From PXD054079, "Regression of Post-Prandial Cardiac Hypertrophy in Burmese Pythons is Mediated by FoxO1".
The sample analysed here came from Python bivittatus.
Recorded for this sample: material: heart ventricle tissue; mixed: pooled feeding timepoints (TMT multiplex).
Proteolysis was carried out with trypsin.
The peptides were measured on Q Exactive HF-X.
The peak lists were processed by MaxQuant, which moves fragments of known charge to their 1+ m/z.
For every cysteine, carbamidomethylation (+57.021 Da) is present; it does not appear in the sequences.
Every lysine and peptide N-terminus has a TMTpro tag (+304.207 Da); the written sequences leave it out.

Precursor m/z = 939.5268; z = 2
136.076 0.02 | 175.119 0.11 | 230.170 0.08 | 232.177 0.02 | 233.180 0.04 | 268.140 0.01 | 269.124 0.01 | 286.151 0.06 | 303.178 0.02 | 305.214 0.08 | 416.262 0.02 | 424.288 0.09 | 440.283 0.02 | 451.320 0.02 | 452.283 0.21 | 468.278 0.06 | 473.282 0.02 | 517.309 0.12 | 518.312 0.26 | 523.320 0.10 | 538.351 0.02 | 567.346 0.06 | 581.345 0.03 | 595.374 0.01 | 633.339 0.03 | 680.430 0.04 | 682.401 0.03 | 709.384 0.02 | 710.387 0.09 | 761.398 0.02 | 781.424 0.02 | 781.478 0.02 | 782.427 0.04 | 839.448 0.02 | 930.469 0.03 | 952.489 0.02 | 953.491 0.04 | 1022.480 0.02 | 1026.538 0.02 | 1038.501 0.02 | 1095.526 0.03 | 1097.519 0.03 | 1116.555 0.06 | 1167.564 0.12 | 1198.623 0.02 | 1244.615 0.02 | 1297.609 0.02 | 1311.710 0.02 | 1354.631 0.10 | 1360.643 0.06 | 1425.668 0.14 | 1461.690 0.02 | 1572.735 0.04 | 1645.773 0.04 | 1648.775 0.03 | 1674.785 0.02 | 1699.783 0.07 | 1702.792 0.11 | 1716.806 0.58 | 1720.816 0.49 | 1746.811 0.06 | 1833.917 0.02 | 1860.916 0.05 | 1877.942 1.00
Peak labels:
ion	m/z
imm Y	136.076
tag ion	305.214
a1	440.283
y1	451.320
b1	468.278
y2	538.351
b2	567.346
y3	595.374
b3	680.430
y4	682.401
b4	781.478
y7	1026.538
y9	1198.623
y10	1311.710
ID: YVITATNESGSK
Confidence: 90%
Molecular formula: C70[13C]14H138N16[15N]4O27; Precursor error: -0.0 ppm; Cleavages seen: 9 of 11; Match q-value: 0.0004; Source protein: Titin (TTN, A0A9F5I8Y1); Protein's organism: Python bivittatus; Measured neutral mass: 1877.039 Da; Order not shown by the fragments: T6-E8